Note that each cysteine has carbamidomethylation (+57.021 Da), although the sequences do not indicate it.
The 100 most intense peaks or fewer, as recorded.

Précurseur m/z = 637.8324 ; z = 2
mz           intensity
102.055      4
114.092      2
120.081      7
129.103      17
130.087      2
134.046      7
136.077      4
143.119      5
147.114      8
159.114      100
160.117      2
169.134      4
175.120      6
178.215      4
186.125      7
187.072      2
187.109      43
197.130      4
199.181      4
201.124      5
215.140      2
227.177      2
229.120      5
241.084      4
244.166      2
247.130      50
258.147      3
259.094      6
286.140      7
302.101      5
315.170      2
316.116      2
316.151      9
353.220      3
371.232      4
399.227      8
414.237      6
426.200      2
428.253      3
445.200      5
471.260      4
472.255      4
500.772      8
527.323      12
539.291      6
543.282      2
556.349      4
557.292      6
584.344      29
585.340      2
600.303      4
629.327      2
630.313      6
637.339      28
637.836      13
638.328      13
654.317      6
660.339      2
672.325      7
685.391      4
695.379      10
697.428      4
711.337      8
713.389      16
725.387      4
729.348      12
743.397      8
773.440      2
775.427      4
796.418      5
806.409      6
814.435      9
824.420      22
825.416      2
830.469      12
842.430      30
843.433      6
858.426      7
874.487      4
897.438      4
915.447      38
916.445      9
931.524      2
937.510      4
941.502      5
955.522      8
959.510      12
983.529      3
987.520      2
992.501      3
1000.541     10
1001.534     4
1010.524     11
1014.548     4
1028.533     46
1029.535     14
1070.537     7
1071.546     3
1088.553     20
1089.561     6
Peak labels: 134.046 y1 +D, 247.130 y2 +I, 773.440 y7, 830.469 y8 +G, 959.510 y9 +E, 1088.553 y10 +E, 187.109 b2 +SV, 316.151 b3 +E, 445.200 b4 +E, 630.313 b6 +GK, 743.397 b7 +I, 858.426 b8 +D, 915.447 b9 +G, 1028.533 b10 +I, 229.120 y2-H2O, 399.227 y4-H2O, 941.502 y9-H2O, 1070.537 y10-H2O, 725.387 b7-H2O, 897.438 b9-H2O, 1010.524 b10-H2O, 159.114 a2, 1000.541 a10, 637.836 parent²⁺, 186.125 internal GK, 187.072 internal EG, 199.181 internal II-CO, 227.177 internal II, 241.084 internal EE-H2O, 259.094 internal EE, 286.140 internal IDG, 315.170 internal EGK, 316.116 internal EEG, 414.237 internal GKID, 428.253 internal EGKI, 102.055 imm. E, 160.117 a2 M+1, 638.328 parent²⁺ M+1, 916.445 b9 M+1, 1001.534 a10 M+1, 1029.535 b10 M+1, 1071.546 y10-H2O M+1, 1089.561 y10 M+1
Proposed sequence: SVEEGKIDGIID
Certainty: 0.99
Elemental formula: C54H91N13O22 | Theoretical neutral mass: 1273.6402 Da | Bond coverage: 10 of 11 | Precursor neutral mass: 1273.650 Da | Peptide ends: one end was not made by the enzyme | Stretches of unproven order: S1-V2

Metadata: Synthetic tryptic peptides representing human proteins were made in pools of about 1,000 peptides and measured by LC-MS/MS. Runs differ by peptide pool and by fragmentation method (HCD, CID, ETD, EThCD), to build a spectral library for deep-learning spectrum prediction. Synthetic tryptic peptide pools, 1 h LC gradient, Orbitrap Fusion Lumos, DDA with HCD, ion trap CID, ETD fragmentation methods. Fragmentation used: HCD. No biological sample was used; the peptides were synthesised.